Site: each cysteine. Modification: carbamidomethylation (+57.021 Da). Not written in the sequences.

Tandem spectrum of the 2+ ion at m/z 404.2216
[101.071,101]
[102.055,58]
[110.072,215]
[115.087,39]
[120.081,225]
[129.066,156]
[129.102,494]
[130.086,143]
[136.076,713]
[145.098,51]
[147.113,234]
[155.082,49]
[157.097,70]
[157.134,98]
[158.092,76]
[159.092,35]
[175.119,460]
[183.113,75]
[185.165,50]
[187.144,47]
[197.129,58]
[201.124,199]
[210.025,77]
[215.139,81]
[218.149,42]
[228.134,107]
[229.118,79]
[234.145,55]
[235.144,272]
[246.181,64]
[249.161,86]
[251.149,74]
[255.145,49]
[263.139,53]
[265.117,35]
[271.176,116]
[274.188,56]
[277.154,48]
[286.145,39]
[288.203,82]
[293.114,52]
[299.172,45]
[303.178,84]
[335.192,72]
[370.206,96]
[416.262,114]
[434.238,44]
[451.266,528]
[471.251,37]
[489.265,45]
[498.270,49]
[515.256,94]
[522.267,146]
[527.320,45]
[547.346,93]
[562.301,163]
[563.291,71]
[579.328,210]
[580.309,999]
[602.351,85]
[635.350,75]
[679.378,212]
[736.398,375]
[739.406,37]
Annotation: 101.07 a2 | 102.06 immonium E | 129.07 b2 | 129.10 GV-CO internal | 136.08 immonium Y | 157.10 GV internal | 158.09 y1-NH3 | 175.12 y1 | 201.12 VE-CO internal | 228.13 b3 | 229.12 VE internal | 249.16 YI-CO internal | 265.12 EY-CO internal | 271.18 y2-NH3 | 277.15 YI internal | 288.20 y2 | 293.11 EY internal | 434.24 y3-NH3 | 451.27 y3 | 562.30 y4-H2O | 580.31 y4 | 679.38 y5 | 736.40 y6
Hits:
  AGVEYIR 0.99
Precursor error: -0.0 ppm; Matched intensity: 59%; Backbone bonds with an ion: 6 of 6; Measured neutral mass: 806.429 Da; Residues whose order the peaks leave open: none

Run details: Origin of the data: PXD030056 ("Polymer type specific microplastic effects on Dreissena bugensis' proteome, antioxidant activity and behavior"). Derived from Dreissena rostriformis bugensis. Sample details: material: digestive gland. Enzymatic digestion was performed using trypsin. Data acquired on Q Exactive HF-X.